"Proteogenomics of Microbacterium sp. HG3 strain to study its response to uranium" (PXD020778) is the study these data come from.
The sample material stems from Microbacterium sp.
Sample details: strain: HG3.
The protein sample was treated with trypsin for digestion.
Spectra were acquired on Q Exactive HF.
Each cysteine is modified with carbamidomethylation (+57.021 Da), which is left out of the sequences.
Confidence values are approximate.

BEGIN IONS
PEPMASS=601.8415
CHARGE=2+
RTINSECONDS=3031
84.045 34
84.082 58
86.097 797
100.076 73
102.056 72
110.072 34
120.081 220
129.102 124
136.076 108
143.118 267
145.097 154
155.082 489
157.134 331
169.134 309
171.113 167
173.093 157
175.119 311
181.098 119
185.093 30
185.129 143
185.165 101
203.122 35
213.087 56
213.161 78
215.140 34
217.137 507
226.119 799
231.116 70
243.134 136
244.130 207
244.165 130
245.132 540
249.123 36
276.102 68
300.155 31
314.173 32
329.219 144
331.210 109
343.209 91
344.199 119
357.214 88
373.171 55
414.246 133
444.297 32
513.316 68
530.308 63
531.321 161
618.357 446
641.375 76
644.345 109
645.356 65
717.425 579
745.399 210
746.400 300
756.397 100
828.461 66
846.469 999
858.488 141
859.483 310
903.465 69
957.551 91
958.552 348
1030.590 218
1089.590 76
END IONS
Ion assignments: y(1) at 175.119, y(3) at 331.210, y(4) at 444.297, y(5) at 531.321, y(6) at 618.357, y(7) at 717.425, y(8) at 846.469, y(10) at 1030.590, b(2) at 173.093, b(3) at 244.130, b(4) at 357.214, y(5)-H2O at 513.316, y(8)-H2O at 828.461, b(2)-H2O at 155.082, b(3)-H2O at 226.119, a(2) at 145.097, a(4) at 329.219, internal AI-CO at 157.134, internal AI at 185.129, internal IE-CO at 215.140, internal IE at 243.134, internal AIE at 314.173, immonium E-H2O at 84.045, immonium L/I at 86.097, immonium E at 102.056
Possible identities: {"ATAIEVSSLGVR": "99%"}
Chemical formula: C51H91N15O18
Intensity explained: 54%
Bonds covered: 9 of 11
Measured neutral mass: 1201.668 Da
Order not shown by the fragments: A1-T2, G10-V11
Likely interfering peptide: GLEFDQVAPAR, charge 2, m/z 601.81; its peaks: b(2) at 171.113, b(3) at 300.155, y(3) at 343.209, y(4) at 414.246, y(6) at 641.375, y(7) at 756.397, y(8) at 903.465